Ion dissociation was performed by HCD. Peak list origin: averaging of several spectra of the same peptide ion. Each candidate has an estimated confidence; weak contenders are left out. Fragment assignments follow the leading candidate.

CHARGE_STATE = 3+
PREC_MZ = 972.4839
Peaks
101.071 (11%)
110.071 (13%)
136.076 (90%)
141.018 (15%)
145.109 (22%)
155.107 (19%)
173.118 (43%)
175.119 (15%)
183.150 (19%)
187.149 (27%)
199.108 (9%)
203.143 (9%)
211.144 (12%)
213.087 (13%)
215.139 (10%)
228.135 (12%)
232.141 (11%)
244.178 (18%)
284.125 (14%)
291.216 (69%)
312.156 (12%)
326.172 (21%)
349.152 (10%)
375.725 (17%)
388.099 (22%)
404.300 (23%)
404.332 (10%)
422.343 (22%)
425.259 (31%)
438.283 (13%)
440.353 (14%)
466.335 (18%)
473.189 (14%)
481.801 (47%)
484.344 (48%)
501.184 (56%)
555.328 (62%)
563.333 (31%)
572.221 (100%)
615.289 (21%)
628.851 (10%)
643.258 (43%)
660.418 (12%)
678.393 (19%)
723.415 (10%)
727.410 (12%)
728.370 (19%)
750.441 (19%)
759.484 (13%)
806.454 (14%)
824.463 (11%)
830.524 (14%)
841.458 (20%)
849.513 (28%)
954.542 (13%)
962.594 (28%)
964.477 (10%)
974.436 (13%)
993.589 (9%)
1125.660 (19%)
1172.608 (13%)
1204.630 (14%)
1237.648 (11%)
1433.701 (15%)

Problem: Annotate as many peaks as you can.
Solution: 175.119 = y(1), 615.289 = y(4), 728.370 = y(5), 841.458 = y(6), 954.542 = y(7), 1204.630 = y(9), 1433.701 = y(12), 244.178 = b(1), 555.328 = b(4), 723.415 = b(6), 824.463 = b(7), 1172.608 = b(10), 806.454 = b(7)-H2O, 284.125 = int DPA, 312.156 = int PVD, 349.152 = int YGQ, 101.071 = imm. Q, 136.076 = imm. Y, 145.109 = tag ion

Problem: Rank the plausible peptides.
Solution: [+144.1021]-VPVDPATYGQFYGGDSYIILYNYR (confidence 99%)

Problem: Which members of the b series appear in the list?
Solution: b1, b4, b6, b7 and b10.

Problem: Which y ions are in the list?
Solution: y1, y4, y5, y6, y7, y9 and y12.